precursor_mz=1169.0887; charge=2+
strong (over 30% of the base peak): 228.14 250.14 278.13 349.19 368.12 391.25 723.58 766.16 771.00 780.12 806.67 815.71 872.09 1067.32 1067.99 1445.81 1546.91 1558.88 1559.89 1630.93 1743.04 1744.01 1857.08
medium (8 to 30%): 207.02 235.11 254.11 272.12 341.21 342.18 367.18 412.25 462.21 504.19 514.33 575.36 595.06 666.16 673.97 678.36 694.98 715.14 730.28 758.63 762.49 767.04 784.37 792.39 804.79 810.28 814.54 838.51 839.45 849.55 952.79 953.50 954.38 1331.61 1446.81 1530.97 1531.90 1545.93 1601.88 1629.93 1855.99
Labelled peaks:
mz,ion
368.12,y(3)
595.06,y(5)
1545.93,y(14)
272.12,b(3)
514.33,b(5)
792.39,b(7)
1331.61,b(12)
1445.81,b(13)
723.58,b(13)(2+)
1558.88,b(14)
780.12,b(14)(2+)
1629.93,b(15)
815.71,b(15)(2+)
1743.04,b(16)
872.09,b(16)(2+)
1855.99,b(17)
1067.32,b(19)(2+)
762.49,y(7)-17
254.11,b(3)-18
367.18,b(4)-18
1601.88,a(15)
1446.81,b(13) M+1
1559.89,b(14) M+1
1744.01,b(16) M+1
1857.08,b(17) M+1
Best candidate: VATIEYDPNRTANIALLNYAD
Assignment confidence: confident, 99%
Theoretical neutral mass: 2336.1648 Da
Error: -0.9 ppm
Matched intensity: 47%
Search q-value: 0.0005
Source protein: Large ribosomal subunit protein uL2 (rplB, B8I7Y2)
Organism: Ruminiclostridium cellulolyticum

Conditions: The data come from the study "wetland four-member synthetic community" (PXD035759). Experimental condition: organism: Ruminiclostridium cellulolyticum + Desulfovibrio vulgaris + Methanospirillum hungatei + Methanosaeta concilii; strain: H10 + Hildenborough + JF-1 + GP6; material: cells (quad-culture cell pellet); medium: modified VM medium with 10 g/L cellulose. Digestion protease: trypsin. Instrument: LTQ Orbitrap Elite (fragmentation by HCD). Fragment tolerance: 0.5 m/z.